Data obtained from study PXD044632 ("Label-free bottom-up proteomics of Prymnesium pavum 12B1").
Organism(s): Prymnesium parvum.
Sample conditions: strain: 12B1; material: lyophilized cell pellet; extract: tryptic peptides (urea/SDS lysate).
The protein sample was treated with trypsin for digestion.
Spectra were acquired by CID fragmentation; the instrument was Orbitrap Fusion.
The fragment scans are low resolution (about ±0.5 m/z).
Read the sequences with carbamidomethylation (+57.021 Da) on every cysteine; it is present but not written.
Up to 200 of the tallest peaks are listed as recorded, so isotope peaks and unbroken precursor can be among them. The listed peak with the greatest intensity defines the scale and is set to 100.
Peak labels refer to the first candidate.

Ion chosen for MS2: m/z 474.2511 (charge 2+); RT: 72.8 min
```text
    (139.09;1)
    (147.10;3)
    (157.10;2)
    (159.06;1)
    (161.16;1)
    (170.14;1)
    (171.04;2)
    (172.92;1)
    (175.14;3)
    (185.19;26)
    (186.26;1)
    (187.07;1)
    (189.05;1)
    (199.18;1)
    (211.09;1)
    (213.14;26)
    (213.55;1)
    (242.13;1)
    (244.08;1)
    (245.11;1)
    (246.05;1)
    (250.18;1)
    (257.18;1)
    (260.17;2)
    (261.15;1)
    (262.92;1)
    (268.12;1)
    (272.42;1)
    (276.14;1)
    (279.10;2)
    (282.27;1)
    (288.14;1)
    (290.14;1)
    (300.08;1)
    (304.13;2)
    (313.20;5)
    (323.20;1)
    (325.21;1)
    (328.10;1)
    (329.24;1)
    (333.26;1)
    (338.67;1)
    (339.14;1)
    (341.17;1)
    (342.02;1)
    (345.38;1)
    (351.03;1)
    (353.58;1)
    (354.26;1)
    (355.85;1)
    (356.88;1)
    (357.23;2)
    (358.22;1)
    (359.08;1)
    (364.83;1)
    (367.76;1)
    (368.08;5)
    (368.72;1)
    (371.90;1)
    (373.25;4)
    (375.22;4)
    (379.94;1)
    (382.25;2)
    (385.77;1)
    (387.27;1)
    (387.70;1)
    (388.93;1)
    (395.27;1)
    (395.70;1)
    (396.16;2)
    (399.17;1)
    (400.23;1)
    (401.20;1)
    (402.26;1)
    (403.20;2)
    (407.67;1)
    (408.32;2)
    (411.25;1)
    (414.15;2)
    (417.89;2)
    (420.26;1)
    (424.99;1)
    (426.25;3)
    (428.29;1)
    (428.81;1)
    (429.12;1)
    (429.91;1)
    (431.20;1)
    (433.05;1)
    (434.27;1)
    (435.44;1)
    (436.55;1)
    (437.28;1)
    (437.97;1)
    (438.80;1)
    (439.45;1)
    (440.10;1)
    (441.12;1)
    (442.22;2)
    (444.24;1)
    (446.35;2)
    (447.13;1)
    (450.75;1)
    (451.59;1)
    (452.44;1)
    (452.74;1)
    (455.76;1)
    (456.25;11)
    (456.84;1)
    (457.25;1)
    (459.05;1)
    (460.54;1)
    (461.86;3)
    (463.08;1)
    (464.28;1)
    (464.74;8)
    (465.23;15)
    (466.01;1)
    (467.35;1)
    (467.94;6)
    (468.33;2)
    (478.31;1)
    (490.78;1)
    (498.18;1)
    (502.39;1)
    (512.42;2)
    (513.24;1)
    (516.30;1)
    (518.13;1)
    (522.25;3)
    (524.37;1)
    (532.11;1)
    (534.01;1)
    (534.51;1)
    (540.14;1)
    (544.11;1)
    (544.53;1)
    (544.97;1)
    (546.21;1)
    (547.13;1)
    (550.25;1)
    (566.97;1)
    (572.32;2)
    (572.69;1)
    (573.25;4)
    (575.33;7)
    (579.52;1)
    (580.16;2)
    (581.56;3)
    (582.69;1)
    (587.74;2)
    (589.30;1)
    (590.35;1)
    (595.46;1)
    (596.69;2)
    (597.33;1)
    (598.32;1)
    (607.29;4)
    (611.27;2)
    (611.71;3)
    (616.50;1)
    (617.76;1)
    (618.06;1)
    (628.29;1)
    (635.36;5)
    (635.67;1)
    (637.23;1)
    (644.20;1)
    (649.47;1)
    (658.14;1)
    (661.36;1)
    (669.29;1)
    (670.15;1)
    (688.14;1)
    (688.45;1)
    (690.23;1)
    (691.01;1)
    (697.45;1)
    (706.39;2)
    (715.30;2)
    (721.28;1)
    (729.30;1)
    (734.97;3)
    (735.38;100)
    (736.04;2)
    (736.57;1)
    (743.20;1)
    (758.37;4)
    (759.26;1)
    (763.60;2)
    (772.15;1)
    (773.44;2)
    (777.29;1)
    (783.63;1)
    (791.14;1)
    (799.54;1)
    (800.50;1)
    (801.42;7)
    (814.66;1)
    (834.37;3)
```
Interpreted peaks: 147.10 y1, 260.17 y2, 446.35 y3, 575.33 y4, 735.38 y5, 834.37 y6, 213.14 b2, 373.25 b3, 801.42 b6, 185.19 a2, 465.23 parent-18^2
Candidate peptides:
  LVCEWLK: 0.98
Modified residues: only the fixed ones; Cleavages seen: 6 of 6; Protein: Non-specific serine/threonine protein kinase (AB1Y20_014301, A0AB34IFE2); Residues: 771-777; Protein's organism: Prymnesium parvum; Measured neutral mass: 946.488 Da; Residues the ladder does not order: none